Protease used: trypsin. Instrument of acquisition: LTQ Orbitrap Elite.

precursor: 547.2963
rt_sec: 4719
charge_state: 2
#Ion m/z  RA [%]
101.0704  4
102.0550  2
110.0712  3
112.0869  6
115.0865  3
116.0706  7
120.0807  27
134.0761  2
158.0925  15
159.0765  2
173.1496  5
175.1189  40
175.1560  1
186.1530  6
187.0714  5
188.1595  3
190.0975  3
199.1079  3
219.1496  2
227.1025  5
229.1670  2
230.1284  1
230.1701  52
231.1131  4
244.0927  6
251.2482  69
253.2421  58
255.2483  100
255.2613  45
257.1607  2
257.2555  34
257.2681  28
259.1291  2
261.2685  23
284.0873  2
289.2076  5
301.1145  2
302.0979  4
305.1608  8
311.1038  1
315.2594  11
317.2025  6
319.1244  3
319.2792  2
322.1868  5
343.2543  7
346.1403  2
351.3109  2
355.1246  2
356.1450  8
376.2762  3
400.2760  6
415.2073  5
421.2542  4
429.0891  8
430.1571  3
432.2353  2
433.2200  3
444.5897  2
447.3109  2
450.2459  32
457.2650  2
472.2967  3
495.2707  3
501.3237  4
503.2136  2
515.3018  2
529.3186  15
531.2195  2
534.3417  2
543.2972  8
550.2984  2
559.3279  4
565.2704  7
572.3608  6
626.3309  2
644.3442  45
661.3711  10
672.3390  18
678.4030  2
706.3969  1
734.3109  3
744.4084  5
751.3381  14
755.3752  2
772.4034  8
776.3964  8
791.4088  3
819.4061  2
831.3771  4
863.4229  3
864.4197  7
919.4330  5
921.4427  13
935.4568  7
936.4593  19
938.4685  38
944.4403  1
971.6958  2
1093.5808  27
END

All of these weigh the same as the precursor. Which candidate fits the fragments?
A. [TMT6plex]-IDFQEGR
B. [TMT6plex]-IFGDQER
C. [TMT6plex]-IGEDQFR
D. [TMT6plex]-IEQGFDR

Answer: C

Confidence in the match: confident, 99%
Annotation: 230.1701 cleaved tag, 644.3442 b4+, 175.1189 y1+, 450.2459 y3+, 120.0807 imm. F, 1093.5808 parent+, 529.3186 b3+, 158.0925 y1-NH3+, 751.3381 y6+, 315.2594 a1+, 772.4034 b5+, 305.1608 y2-NH3+, 343.2543 b1+, 565.2704 y4+, 112.0869 imm. R-NH3, 400.2760 b2+, 322.1868 y2+, 744.4084 a5+, 501.3237 a3+, 302.0979 internal-GED, 101.0704 imm. Q, 734.3109 y6-NH3+, 433.2200 y3-NH3+, 430.1571 internal-GEDQ, 102.0550 imm. E, 432.2353 y3-H2O+, 626.3309 b4-H2O+, 755.3752 b5-NH3+, 284.0873 internal-GED-H2O